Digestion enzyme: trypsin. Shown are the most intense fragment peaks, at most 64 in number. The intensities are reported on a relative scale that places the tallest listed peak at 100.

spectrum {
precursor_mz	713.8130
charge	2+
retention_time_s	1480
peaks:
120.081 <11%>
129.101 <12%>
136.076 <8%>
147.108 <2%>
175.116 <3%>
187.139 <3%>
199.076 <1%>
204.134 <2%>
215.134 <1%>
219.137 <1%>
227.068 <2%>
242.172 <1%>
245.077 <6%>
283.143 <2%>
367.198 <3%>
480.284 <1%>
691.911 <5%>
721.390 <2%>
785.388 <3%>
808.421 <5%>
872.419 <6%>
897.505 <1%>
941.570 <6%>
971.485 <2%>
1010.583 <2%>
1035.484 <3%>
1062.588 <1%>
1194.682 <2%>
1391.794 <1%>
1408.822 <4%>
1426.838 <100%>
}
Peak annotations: 120.081 = imm(F), 129.101 = y1-H2O, 136.076 = imm(Y), 204.134 = y2, 227.068 = b2-H2O, 245.077 = b2, 367.198 = y3, 480.284 = y4, 721.390 = y7-CH4SO, 785.388 = y7, 808.421 = y8-CH4SO, 872.419 = y8, 971.485 = y9-CH4SO, 1035.484 = y9
Ranking:
1. EDFYSGTM[+15.9949]IYGK 99%
Mods: oxidation on M8 | Molecular formula: C64H91N13O22S | Precursor mass error: -0.6 ppm | Backbone bonds with an ion: 7 of 11 | Residues whose order the peaks leave open: E1-D2, G6-M8, G11-K12